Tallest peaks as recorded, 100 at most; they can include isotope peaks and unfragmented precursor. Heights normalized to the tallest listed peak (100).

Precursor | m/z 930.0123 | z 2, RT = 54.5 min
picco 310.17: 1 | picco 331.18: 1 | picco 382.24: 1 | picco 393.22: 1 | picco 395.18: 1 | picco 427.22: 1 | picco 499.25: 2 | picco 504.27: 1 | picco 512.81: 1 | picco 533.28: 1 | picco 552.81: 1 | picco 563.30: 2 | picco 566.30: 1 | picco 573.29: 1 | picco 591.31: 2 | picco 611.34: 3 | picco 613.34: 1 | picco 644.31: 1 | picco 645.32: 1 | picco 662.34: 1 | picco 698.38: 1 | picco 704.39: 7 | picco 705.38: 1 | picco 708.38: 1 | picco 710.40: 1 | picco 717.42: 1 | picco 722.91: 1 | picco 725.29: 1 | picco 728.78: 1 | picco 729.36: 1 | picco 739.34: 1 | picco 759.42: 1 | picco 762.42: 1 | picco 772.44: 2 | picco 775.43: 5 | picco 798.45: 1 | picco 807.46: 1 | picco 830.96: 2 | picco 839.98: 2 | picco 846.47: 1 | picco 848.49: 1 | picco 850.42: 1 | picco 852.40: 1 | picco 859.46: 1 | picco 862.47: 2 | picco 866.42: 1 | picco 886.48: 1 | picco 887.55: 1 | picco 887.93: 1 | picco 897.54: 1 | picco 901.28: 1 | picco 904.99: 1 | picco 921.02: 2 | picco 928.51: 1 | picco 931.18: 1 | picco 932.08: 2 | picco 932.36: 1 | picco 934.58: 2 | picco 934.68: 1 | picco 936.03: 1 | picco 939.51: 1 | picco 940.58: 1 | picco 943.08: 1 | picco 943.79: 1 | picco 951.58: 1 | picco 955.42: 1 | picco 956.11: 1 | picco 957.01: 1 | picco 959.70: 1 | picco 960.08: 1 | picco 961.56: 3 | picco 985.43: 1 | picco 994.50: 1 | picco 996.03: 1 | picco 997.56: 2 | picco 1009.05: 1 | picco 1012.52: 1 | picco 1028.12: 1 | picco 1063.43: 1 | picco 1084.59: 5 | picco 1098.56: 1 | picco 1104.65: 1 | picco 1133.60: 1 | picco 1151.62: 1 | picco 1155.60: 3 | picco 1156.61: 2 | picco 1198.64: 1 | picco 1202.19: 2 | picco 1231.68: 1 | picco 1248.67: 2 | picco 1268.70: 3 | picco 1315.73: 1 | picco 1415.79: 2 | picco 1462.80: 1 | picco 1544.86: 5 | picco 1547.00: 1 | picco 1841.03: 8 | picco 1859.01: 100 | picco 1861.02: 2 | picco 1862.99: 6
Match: SLDKFLASVSTVLTSKY [very strong]
Modifications: none | Molecular formula: C85H139N19O27 | Calculated monoisotopic mass: 1858.0088 Da | Error: +0.7 ppm | Backbone bonds with an ion: 12 of 16 | Protein: Hemoglobin subunit alpha (HBA1, P69905) | Taxon: Homo sapiens | Residues whose order the peaks leave open: L2-D3, S10-T11, L13-T14, K16-Y17
Ions assigned: 310.17 y2, 611.34 y5, 710.40 y6, 997.56 y9, 1084.59 y10, 1155.60 y11, 1268.70 y12, 1415.79 y13, 708.38 y13++, 772.44 y14++, 886.48 y16++, 591.31 b5, 704.39 b6, 775.43 b7, 862.47 b8, 961.56 b9, 1248.67 b12, 1462.80 b14, 427.22 b4-NH3, 573.29 b5-H2O, 566.30 b11-H2O++, 1231.68 b12-NH3, 722.91 b14-H2O++, 830.96 b16-NH3++, 921.02 parent-H2O++, 1859.01 parent, 705.38 b6 isotope, 1156.61 y11 isotope

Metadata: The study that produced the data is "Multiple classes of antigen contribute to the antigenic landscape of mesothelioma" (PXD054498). Sample: Homo sapiens. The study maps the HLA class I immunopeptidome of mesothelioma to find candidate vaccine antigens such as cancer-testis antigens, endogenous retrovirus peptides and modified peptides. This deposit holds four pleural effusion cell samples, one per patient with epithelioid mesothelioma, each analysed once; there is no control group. Sample conditions: material: pleural effusion cells; clinical group: epithelioid malignant pleural mesothelioma; extract: HLA class I peptides (W6/32 immunoprecipitation). Peptides analyzed as is, no protease digest. Spectra from Bruker Daltonics timsTOF series.